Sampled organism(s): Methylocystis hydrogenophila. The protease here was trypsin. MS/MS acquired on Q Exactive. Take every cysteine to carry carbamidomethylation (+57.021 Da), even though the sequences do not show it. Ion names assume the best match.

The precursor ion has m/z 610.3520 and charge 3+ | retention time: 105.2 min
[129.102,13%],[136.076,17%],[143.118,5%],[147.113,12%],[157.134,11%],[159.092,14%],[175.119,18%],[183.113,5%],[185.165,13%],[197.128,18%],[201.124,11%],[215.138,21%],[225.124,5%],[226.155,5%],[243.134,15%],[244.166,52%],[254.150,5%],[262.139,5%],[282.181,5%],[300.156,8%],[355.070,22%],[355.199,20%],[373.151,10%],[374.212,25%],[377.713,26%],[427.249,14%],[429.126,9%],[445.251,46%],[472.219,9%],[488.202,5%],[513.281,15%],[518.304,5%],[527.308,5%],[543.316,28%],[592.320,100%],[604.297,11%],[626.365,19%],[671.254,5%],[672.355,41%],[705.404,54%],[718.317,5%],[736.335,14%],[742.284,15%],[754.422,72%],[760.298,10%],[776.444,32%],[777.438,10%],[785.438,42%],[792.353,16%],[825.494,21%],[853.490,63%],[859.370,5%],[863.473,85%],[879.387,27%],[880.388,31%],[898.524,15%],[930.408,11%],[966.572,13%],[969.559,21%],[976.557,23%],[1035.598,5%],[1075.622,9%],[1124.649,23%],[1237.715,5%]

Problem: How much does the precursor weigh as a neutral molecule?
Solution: 1828.034 Da, which is the difference m/z − 1.00728 multiplied by 3.

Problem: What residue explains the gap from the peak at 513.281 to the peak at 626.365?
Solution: Gap 113.084: leucine or isoleucine (L/I), residue mass 113.084.

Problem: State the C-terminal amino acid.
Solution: The residue is arginine (R).

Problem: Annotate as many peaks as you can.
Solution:
| m/z | ion |
|---|---|
| 592.320 | y(5) |
| 863.473 | y(8) |
| 754.422 | b(6) |
| 853.490 | b(7) |
| 705.404 | y(6) |
| 445.251 | y(4) |
| 776.444 | y(7) |
| 377.713 | b(6)++ |
| 374.212 | y(3) |
| 976.557 | y(9) |
| 1124.649 | b(10) |
| 825.494 | a(7) |
| 215.138 | internal EL-CO |
| 626.365 | b(5) |
| 175.119 | y(1) |
| 513.281 | b(4) |
| 243.134 | internal EL |
| 427.249 | b(7)++ |
| 966.572 | b(8) |
| 201.124 | internal LS |
| 1075.622 | y(10) |
| 183.113 | internal LS-H2O |
| 1237.715 | b(11) |
| 225.124 | internal EL-H2O |
| 527.308 | b(9)++ |
| 518.304 | b(9)-H2O++ |
| 1035.598 | b(9)-H2O |

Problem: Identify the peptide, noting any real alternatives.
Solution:
1. IRNELQVLSALFAAQR (very strong, 99%)
Probably co-isolated: YTVWGEVISGMENVDK, 3+, precursor 609.63. Ions: y(1) 147.113, y(2) 262.139, y(5) 604.297, b(6) 736.335, y(7) 792.353, y(8) 879.387